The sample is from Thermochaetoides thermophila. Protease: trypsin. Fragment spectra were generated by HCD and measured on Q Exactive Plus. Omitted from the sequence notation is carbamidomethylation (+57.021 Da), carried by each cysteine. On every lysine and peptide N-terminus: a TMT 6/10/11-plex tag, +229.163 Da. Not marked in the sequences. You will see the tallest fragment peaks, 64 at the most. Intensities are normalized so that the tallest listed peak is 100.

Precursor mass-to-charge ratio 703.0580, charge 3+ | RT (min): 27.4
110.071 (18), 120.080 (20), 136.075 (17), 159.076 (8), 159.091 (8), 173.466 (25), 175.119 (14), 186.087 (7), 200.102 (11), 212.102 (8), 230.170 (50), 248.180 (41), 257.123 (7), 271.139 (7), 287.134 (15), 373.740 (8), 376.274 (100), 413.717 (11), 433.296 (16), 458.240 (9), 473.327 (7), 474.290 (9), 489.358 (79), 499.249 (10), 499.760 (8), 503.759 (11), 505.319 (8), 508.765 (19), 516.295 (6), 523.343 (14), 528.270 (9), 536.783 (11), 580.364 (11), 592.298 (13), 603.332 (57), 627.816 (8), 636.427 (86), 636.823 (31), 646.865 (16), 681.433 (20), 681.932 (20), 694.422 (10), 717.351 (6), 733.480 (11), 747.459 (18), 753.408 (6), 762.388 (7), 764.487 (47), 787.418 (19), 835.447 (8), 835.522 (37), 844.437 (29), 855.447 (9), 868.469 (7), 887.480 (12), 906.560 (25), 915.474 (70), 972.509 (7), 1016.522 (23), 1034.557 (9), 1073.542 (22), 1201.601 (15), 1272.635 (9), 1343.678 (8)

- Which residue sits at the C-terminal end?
  Lysine (K)

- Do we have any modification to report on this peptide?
  No modification to report.

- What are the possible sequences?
  PFEPSGATGQAAQFLK (99%)

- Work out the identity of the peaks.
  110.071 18 ?
120.080 20 immonium F
136.075 17 ?
159.076 8 internal-TG
159.091 8 ?
173.466 25 ?
175.119 14 ?
186.087 7 internal-GQ
200.102 11 internal-QA
212.102 8 ?
230.170 50 cleaved tag
248.180 41 ?
257.123 7 internal-GQA
271.139 7 internal-QAA
287.134 15 internal-TGQ
373.740 8 ?
376.274 100 y1
413.717 11 ?
433.296 16 ?
458.240 9 ?
473.327 7 ?
474.290 9 b2
489.358 79 y2
499.249 10 ?
499.760 8 ?
503.759 11 ?
505.319 8 ?
508.765 19 ?
516.295 6 ?
523.343 14 ?
528.270 9 ?
536.783 11 ?
580.364 11 ?
592.298 13 ?
603.332 57 b3
627.816 8 ?
636.427 86 y3
636.823 31 ?
646.865 16 ?
681.433 20 ?
681.932 20 ?
694.422 10 ?
717.351 6 ?
733.480 11 ?
747.459 18 y4-NH3
753.408 6 ?
762.388 7 ?
764.487 47 y4
787.418 19 b5
835.447 8 ?
835.522 37 y5
844.437 29 b6
855.447 9 ?
868.469 7 ?
887.480 12 a7
906.560 25 y6
915.474 70 b7
972.509 7 ?
1016.522 23 b8
1034.557 9 ?
1073.542 22 b9
1201.601 15 b10
1272.635 9 b11
1343.678 8 b12

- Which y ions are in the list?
  y1, y2, y3, y4, y5 and y6.